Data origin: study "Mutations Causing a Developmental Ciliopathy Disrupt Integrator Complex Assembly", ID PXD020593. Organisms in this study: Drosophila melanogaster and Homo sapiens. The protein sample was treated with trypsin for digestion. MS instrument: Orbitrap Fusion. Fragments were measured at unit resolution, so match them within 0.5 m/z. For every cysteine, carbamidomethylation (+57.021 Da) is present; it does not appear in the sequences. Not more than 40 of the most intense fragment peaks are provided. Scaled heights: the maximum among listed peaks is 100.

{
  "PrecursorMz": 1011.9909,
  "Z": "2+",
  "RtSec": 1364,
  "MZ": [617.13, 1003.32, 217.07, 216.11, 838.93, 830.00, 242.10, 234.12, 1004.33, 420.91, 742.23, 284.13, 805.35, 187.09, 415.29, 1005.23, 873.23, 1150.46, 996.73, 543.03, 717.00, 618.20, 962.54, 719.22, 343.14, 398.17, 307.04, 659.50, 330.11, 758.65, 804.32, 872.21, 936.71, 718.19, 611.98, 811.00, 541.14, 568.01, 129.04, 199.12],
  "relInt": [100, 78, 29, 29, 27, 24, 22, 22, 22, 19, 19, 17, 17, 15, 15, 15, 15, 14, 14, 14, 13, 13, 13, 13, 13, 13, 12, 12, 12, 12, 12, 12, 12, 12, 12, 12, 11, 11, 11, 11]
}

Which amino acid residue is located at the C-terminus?
That is lysine (K).

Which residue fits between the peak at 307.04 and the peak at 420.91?
The distance between the peaks is 113.87, which fits the residue mass of asparagine (N), 114.04.

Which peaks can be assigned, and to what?
y2 +CK	307.04
y3 +N	420.91
y5 +PV	617.13
y7 +ST	805.35
y9 +PT	1003.32
y10 +F	1150.46
b4	415.29
b5 +Q	543.03
b8 +SQD	873.23
y1-H2O	129.04
y5 13C	618.20
y9 13C	1004.33

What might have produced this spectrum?
LSLTQSQDFPTSTPVNCK
P(correct): 99%

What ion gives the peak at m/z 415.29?
The annotation at m/z 415.29 is b4, which stands for the first 4 residues (LSLT), charge 1+.

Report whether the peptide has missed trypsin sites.
Zero missed sites.

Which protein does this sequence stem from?
Gamma-tubulin complex component 2 homolog (Grip84, Q9XYP7, Drosophila melanogaster), residues 72 to 89 (shared; other genes: 1).